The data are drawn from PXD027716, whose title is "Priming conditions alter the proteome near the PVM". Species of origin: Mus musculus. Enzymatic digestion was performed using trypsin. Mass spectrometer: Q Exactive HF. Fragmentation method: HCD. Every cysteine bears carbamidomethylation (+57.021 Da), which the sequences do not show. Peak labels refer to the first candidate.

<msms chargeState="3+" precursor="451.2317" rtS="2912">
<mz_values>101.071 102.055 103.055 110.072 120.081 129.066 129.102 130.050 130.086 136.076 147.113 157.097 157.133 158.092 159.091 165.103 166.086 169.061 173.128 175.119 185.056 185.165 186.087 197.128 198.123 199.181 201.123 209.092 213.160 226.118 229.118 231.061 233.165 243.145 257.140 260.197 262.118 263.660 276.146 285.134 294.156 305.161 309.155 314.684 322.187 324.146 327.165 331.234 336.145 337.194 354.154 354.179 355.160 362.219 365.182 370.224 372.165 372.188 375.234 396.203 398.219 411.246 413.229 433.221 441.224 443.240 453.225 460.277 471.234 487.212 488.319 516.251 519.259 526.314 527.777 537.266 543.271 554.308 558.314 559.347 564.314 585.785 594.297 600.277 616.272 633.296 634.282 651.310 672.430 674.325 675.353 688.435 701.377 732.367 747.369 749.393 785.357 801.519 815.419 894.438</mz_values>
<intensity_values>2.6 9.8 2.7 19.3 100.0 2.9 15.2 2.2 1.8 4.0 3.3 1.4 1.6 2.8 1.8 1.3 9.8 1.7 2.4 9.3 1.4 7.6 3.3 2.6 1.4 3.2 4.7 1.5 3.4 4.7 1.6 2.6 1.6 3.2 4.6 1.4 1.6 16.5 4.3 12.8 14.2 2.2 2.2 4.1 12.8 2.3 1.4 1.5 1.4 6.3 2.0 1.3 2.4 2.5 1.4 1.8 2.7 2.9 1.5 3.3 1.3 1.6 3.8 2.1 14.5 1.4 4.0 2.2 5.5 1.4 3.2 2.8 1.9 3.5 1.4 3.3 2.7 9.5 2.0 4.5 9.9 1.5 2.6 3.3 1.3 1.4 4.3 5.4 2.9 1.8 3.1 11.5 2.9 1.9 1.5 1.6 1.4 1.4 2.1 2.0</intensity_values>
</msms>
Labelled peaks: [(166.09, "y1"), (537.27, "y4"), (651.31, "y5"), (157.10, "b2"), (294.16, "b3"), (441.22, "b4"), (554.31, "b5"), (701.38, "b6"), (815.42, "b7"), (262.12, "y2-H2O"), (519.26, "y4-H2O"), (633.30, "y5-H2O"), (634.28, "y5-NH3"), (894.44, "y7-NH3"), (276.15, "b3-H2O"), (527.78, "b9-H2O²⁺"), (129.10, "a2"), (413.23, "a4"), (526.31, "a5"), (243.15, "internal-NK"), (354.18, "internal-NKE-H2O"), (372.19, "internal-NKE"), (398.22, "internal-HFI"), (102.06, "E immonium"), (110.07, "H immonium"), (120.08, "F immonium")]
Interpretation: GVHFIFNKENF
Confidence: 0.99
Runners-up: nothing close
Matched intensity: 49%
Source protein: NADPH oxidase 2 (Cybb, Q61093)
Residues the ladder does not order: G1-V2, K8-N10
Apparently also in the isolation window: HFSVEGQLEFR, 3+, precursor 450.23. Ions: y1 175.12, b2 285.13, y2 322.19, b3 372.17, b4 471.23, y4 564.31, b5 600.28, y6 749.39, b7 785.36